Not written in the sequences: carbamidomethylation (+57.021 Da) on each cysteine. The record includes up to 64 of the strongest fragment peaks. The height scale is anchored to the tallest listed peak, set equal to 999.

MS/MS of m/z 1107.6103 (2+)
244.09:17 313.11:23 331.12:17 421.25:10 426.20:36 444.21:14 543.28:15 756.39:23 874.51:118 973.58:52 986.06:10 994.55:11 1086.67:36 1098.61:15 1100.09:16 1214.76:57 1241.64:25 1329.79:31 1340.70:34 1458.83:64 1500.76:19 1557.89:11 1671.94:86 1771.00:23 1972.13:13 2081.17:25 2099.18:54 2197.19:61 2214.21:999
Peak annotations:
421.25  y3
874.51  y7
973.58  y8
1086.67  y9
1214.76  y10
1329.79  y11
1458.83  y12
1557.89  y13
1671.94  y14
1771.00  y15
986.06  y17^2
2099.18  y18
244.09  b2
331.12  b3
444.21  b4
543.28  b5
756.39  b7
1241.64  b11
1340.70  b12
2081.17  y18-H2O
313.11  b3-H2O
426.20  b4-H2O
1098.61  parent-H2O^2
2214.21  parent
Rank 1: DQSLVNVEDKIVPVKEVFR 0.99
Mods: none | Molecular formula: C99H164N26O31 | Precursor error: +0.2 ppm | Share of listed intensity explained: 94% | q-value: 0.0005 | Protein: phosphoenolpyruvate mutase (NEMVEDRAFT_v1g189422, A7SG07) | Protein's organism: Nematostella vectensis | Order not fixed by the main ion series: P13-E16, V17-R19

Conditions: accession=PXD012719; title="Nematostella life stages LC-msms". Biological source: Nematostella vectensis. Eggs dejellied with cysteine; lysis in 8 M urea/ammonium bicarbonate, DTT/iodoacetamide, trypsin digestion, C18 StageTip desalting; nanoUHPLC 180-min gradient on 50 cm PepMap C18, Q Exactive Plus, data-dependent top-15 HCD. The peptides result from digestion with trypsin. The peak lists were processed by MaxQuant, which moves fragments of known charge to their 1+ m/z.